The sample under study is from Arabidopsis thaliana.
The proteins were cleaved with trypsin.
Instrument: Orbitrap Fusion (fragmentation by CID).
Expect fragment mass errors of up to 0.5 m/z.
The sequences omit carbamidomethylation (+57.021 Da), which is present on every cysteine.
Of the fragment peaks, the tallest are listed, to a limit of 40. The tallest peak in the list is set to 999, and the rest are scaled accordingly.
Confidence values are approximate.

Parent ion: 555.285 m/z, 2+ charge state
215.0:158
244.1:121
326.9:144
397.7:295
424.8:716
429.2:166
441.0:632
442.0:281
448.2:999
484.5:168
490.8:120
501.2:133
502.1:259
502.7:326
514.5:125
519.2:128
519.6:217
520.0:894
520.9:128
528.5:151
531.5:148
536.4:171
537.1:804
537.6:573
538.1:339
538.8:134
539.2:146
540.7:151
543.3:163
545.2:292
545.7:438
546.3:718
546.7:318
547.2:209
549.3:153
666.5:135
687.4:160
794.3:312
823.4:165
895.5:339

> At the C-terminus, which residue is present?
Residue: arginine (R).

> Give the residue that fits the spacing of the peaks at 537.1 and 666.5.
Taking the difference yields 129.4, in agreement with glutamate (E), residue mass 129.0.

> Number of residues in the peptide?
Number of residues: 10.

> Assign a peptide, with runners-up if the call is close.
DVTGAEKFSR
Probability correct: 0.98

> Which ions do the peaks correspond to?
215.0 → b2+
244.1 → y2-H2O+
397.7 → y7++
424.8 → b8++
448.2 → y8++
519.2 → y4-H2O+
537.1 → y4+
546.3 → precursor-H2O++
666.5 → y5+
794.3 → y7+
895.5 → y8+

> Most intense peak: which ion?
The annotation at m/z 448.2 is y8++, which stands for the last 8 residues (TGAEKFSR), charge 2+.

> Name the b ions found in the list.
b2 and b8.